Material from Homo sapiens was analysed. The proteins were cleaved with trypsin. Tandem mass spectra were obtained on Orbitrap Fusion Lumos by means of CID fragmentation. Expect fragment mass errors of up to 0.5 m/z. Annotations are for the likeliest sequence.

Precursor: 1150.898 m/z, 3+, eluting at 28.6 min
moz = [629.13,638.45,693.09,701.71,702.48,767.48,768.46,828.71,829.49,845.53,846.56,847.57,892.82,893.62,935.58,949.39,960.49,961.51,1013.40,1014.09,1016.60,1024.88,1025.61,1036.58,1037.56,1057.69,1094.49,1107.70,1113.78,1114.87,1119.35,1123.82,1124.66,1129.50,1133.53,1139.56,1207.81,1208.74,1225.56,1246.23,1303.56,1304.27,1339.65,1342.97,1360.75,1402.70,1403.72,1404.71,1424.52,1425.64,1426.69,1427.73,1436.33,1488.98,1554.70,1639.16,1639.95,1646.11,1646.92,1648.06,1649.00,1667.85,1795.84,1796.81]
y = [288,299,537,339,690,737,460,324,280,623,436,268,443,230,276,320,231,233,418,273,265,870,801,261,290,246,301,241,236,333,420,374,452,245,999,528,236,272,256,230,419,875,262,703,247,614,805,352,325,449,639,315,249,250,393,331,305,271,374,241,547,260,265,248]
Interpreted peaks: y8 = 961.51, y9 +Y = 1124.66, y10 +T = 1225.56, y11 +N = 1339.65, y12 +S = 1426.69, y13 +Q = 1554.70, y14 +L = 1667.85, y15 +Q = 1795.84, y18(2+) +PGV = 1024.88, y20(2+) +TQ = 1139.56, y24(2+) = 1342.97, b3 +[TMTpro]-FEG = 638.45, b4 +E = 767.48, b6 +PA = 935.58, b7 +T = 1036.58, b10 +HTQ = 1402.70, b13(2+) +PGV = 828.71, b14(2+) +Q = 892.82, b15(2+) +L = 949.39, b16(2+) +Q = 1013.40, b18(2+) +SN = 1113.78, b21(2+) +TYD = 1303.56, b23(2+) +LQ[Deamidated] = 1424.52, b24(2+) +E = 1488.98, b27(2+) +SNV = 1639.16, y9-NH3 = 1107.70, b4 isotope = 768.46, y12 isotope = 1427.73, y15 isotope = 1796.81
Call: [TMTpro]-FEGEPATHTQPGVQLQSNTYDLQ[Deamidated]ESNVR
Estimated confidence: 0.50
Could also be: [TMTpro]-FEGEPATHTQPGVQLQSNTYDLQESN[Deamidated]VR, probability 0.15; [TMTpro]-FEGEPATHTQPGVQLQSN[Deamidated]TYDLQESNVR, probability 0.10; [TMTpro]-FEGEPATHTQPGVQLQ[Deamidated]SNTYDLQESNVR, probability 0.05